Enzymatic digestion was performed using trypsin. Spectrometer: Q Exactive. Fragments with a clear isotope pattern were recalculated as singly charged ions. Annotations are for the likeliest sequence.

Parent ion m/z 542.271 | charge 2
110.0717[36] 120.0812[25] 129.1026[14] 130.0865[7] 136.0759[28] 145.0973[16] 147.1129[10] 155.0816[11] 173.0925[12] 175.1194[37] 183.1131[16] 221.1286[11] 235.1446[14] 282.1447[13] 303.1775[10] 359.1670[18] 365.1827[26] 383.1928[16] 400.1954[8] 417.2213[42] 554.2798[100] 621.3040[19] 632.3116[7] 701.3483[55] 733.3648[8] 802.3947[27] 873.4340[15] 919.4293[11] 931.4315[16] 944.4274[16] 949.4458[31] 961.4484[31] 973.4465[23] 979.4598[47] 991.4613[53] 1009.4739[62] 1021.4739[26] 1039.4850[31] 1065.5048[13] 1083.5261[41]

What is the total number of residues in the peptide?
The peptide is 9 residues long.

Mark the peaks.
mz,ion
175.1194,y1
303.1775,y2
417.2213,y3
554.2798,y4
701.3483,y5
802.3947,y6
873.4340,y7
282.1447,b3
383.1928,b4
400.1954,y3-NH3
365.1827,b4-H2O
183.1131,a2
145.0973,int. AT-CO
155.0816,int. AT-H2O
173.0925,int. AT
110.0717,imm H
120.0812,imm F

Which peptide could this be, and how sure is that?
1. (-17.03)-QVATFHNQR, probability 0.99

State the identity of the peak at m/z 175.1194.
At m/z 175.1194: y1, corresponding to the last residue (R), charge 1+.

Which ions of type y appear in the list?
y1, y2, y3, y4, y5, y6 and y7.

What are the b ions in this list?
b3 and b4.